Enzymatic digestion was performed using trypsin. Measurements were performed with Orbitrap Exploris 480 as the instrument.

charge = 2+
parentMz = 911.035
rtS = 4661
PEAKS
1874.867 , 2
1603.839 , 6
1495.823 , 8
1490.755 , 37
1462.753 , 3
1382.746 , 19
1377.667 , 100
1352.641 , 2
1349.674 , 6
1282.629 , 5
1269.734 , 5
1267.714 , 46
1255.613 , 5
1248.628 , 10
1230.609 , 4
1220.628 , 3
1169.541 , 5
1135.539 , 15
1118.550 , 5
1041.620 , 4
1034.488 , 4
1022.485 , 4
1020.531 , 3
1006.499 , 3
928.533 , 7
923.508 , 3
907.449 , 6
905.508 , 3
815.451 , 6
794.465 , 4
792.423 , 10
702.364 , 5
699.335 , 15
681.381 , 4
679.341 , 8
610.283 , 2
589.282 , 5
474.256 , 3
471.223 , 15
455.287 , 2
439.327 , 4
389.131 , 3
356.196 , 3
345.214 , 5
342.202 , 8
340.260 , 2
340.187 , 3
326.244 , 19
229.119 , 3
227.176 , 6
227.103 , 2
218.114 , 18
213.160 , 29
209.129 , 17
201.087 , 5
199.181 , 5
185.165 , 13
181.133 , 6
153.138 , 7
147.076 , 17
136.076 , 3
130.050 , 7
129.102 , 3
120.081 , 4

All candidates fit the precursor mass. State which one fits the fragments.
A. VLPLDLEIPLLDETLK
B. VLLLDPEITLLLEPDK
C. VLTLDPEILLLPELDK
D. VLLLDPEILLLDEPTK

D, sequence VLLLDPEILLLDEPTK. Matched b and y ions stand at 3 for A, 8 for B, 1 for C and 13 for D.

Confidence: 99%
Explained peaks: 1267.714 y11, 213.160 b2, 1382.746 y12, 326.244 b3, 185.165 a2, 342.202 int. LLD, 1495.823 y13, 928.533 y8, 815.451 y7, 702.364 y6, 345.214 y3, 589.282 y5, 1041.620 y9, 439.327 b4, 474.256 y4, 340.187 int. PEI, 129.102 y1-18, 455.287 int. LLLD, 340.260 int. LLL